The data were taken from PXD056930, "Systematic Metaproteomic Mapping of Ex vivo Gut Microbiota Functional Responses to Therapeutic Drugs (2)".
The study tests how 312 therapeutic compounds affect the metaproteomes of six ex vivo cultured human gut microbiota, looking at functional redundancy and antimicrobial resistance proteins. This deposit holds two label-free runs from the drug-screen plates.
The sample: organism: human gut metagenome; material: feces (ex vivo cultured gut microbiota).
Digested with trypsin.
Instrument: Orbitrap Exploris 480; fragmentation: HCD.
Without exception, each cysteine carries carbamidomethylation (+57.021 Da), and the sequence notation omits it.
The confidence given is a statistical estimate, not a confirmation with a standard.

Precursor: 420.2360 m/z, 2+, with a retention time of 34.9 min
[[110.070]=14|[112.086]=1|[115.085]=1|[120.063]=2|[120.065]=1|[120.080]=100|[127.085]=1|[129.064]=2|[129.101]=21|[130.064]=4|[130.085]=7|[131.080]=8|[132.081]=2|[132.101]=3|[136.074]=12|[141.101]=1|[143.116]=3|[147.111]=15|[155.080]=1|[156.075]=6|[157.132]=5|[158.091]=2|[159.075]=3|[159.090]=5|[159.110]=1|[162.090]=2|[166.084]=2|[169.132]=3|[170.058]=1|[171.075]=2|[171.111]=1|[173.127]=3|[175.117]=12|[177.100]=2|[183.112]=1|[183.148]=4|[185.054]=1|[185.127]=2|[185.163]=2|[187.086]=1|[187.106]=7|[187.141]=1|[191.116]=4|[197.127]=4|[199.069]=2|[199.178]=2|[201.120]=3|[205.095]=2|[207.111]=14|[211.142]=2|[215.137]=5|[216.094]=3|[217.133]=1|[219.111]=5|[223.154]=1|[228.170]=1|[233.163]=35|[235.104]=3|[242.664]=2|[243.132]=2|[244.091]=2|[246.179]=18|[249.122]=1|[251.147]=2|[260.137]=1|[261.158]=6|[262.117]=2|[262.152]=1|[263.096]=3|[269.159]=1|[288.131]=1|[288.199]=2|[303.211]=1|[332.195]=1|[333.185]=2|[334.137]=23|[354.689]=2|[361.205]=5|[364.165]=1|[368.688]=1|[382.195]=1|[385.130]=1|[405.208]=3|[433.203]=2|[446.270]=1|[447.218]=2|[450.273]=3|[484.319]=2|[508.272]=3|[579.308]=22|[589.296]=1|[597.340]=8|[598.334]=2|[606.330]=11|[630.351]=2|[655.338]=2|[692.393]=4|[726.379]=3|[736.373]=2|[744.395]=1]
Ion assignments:
  120.08 immonium F
  129.10 y1-H2O
  130.09 y1-NH3
  147.11 y1
  157.13 internal IA-CO
  185.13 internal IA
  191.12 internal AF-CO
  219.11 internal AF
  228.17 y2-H2O
  233.16 a2
  246.18 y2
  261.16 b2
  332.20 b3
  334.14 internal AFD
  361.21 y3
  433.20 internal AFDV
  447.22 internal IAFD
  508.27 y4
  579.31 y5
  692.39 y6
Hits: {"FIAFDVK": "99%"}
Formula: C42H62N8O10; Monoisotopic mass: 838.4589 Da; Precursor mass error: -1.7 ppm; Intensity explained: 55%; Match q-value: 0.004; Observed mass: 838.457 Da; Termini: one end was not made by the enzyme; Stretches of unproven order: none